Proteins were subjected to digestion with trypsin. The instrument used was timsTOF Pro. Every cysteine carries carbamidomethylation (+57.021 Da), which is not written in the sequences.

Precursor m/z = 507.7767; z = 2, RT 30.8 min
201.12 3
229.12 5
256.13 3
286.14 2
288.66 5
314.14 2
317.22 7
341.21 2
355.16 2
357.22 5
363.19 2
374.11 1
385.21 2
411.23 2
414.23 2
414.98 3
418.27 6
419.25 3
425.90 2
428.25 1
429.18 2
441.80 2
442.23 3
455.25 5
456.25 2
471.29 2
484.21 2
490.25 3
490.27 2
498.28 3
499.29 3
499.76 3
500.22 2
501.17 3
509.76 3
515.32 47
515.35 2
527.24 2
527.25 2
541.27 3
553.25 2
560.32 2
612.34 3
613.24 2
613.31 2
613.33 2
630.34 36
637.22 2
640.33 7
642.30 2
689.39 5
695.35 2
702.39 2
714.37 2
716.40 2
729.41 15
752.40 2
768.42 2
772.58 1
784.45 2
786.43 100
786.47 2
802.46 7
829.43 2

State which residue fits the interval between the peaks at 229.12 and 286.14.
Taking the difference yields 57.02, in agreement with glycine (G), residue mass 57.02.

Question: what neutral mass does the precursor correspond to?
Neutral mass = 2 × (m/z − 1.00728) = 1013.539 Da.

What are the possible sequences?
DLGVDPTGLK - 99%

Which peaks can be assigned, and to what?
201.12 a2+ | 229.12 b2+ | 256.13 PTG internal | 286.14 b3+ | 314.14 DPT internal | 317.22 y3+ | 385.21 b4+ | 418.27 y4+ | 498.28 y5-NH3+ | 515.32 y5+ | 612.34 y6-H2O+ | 613.31 y6-NH3+ | 630.34 y6+ | 729.41 y7+ | 768.42 y8-H2O+ | 786.43 y8+

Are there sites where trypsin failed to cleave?
No site was missed.